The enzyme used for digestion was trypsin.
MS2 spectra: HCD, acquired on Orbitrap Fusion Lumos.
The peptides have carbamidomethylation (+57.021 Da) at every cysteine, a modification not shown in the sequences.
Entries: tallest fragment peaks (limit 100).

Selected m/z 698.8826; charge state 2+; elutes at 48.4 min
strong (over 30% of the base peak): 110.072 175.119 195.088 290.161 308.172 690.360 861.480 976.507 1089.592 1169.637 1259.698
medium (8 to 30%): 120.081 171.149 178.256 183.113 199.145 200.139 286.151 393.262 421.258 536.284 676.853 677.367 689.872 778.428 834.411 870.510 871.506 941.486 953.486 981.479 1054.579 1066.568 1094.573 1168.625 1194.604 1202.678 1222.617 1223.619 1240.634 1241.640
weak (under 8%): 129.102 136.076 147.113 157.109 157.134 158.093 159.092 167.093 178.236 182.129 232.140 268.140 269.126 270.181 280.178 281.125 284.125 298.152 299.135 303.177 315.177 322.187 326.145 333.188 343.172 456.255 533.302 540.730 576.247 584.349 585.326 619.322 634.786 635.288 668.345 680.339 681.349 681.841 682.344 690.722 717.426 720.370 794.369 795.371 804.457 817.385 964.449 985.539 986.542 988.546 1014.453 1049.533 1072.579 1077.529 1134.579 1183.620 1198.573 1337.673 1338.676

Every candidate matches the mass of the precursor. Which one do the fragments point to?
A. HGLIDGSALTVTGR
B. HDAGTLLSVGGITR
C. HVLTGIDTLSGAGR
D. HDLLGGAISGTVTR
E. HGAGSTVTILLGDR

Best fit: A
Matches among the b and y ions: 16 for A, 2 for B, 5 for C, 6 for D and 4 for E.

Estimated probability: 99%
Assignments:
Imm-H	110.072
y1-H2O	157.109
y1-NH3	158.093
a2	167.093
y1	175.119
b2	195.088
y2	232.140
a3	280.178
b3-H2O	290.161
b3	308.172
y3-H2O	315.177
y3	333.188
a4	393.262
b4	421.258
y5	533.302
b5	536.284
b7	680.339
precursor-H2O++	689.872
y7	717.426
y8	804.457
y9	861.480
y10	976.507
y11	1089.592
y12	1202.678
y13	1259.698